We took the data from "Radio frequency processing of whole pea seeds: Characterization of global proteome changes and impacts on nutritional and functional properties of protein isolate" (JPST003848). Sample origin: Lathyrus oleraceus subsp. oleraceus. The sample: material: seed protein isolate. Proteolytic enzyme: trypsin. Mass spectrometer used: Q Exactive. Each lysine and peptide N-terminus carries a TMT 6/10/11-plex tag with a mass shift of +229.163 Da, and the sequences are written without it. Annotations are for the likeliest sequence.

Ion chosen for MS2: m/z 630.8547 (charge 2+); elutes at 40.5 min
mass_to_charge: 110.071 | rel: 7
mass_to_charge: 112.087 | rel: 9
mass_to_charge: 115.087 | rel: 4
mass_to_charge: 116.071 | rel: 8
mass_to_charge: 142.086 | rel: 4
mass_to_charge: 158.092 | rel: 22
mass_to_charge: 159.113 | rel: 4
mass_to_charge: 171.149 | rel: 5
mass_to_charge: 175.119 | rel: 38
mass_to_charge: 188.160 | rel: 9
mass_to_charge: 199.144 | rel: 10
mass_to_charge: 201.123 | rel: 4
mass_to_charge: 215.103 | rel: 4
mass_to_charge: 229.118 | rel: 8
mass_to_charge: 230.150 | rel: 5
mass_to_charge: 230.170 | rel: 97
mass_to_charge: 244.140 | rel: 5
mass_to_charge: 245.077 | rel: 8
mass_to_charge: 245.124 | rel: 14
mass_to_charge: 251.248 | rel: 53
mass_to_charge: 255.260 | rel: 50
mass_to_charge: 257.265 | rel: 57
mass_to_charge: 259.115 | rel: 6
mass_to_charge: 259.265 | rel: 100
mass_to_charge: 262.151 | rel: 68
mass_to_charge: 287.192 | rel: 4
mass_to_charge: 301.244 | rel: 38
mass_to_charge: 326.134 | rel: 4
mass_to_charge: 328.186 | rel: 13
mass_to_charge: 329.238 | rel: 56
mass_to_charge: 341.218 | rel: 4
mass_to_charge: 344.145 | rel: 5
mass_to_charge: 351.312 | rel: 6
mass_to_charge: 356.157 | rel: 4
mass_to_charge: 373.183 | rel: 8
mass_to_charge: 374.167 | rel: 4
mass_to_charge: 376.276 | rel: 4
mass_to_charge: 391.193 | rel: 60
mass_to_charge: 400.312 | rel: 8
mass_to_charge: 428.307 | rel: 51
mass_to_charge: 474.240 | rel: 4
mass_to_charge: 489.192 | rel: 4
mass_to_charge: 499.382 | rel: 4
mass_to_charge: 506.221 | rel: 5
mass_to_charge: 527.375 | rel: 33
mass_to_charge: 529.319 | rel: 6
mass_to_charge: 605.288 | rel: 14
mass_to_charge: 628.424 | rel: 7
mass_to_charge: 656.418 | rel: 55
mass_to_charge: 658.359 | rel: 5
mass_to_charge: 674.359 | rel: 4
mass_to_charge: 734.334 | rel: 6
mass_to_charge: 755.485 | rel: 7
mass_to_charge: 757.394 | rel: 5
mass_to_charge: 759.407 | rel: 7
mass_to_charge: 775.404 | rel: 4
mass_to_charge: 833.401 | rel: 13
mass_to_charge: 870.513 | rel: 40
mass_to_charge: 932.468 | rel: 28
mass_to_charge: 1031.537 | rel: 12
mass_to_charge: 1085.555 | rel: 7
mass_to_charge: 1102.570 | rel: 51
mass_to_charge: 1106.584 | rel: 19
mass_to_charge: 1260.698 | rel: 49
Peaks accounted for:
mz,ion
175.119,y1
262.151,y2
391.193,y3
506.221,y4
605.288,y5
734.334,y6
833.401,y7
932.468,y8
329.238,b1
428.307,b2
527.375,b3
656.418,b4
755.485,b5
870.513,b6
158.092,y1-17
244.140,y2-18
245.124,y2-17
373.183,y3-18
374.167,y3-17
489.192,y4-17
301.244,a1
400.312,a2
499.382,a3
628.424,a4
1260.698,prec
171.149,internal VV-28
199.144,internal VV
201.123,internal VE-28
215.103,internal VD
229.118,internal VE
245.077,internal DE
326.134,internal EVD-18
328.186,internal VVE
344.145,internal EVD
112.087,imm(R-17)
230.170,cleaved tag
Best candidate: VVVEVDESR
Est. probability: 0.99
Next best: none in contention
Modified residues: only the fixed ones
Formula: C51[13C]4H94N13[15N]O19
Calculated monoisotopic mass: 1259.6924 Da
Share of listed intensity explained: 64%
Bonds covered: 8 of 8
Organism: Pisum sativum
Precursor neutral mass: 1259.695 Da